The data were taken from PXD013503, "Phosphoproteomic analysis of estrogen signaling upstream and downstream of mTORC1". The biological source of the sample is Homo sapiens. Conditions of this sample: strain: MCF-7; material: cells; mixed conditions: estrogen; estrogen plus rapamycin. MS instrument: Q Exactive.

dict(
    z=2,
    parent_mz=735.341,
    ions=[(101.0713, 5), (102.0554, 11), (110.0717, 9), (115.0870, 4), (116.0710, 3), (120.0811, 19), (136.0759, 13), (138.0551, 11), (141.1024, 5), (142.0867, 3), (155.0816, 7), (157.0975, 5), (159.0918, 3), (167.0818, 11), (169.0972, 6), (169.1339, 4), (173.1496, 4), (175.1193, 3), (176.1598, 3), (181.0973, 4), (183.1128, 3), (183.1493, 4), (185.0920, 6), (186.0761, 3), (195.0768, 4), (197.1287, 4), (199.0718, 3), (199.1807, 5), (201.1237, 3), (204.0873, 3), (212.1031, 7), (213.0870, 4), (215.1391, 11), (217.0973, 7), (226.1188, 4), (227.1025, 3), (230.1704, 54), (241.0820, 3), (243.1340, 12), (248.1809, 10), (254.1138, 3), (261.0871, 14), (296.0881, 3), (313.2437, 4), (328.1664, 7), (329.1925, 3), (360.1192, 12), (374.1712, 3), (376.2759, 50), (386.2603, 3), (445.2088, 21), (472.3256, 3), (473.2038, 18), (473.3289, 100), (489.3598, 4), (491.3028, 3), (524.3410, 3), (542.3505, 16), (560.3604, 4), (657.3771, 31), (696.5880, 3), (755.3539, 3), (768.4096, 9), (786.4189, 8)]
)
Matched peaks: y1 +K[+229.1629] at 376.2759 | y2 +P at 473.3289 | b1 +[+229.1629]-Y[+79.9663] at 473.2038 | y3-H3PO4 at 542.3505 | y5-H3PO4 at 786.4189 | a1 at 445.2088 | immonium E at 102.0554 | immonium Y at 136.0759 | whole tag at 230.1704
Assignment: [+229.1629]-Y[+79.9663]IDES[+79.9663]PK[+229.1629]
Confidence: fairly high, 95%
Not ruled out: [+229.1629]-Y[+79.9663]IEDS[+79.9663]PK[+229.1629] (very low, 5%)
Two adjacent residues could be the other way round.
Elemental formula: C54[13C]8H100N10[15N]2O24P2
Theoretical neutral mass: 1468.6658 Da
Neutral mass: 1468.667 Da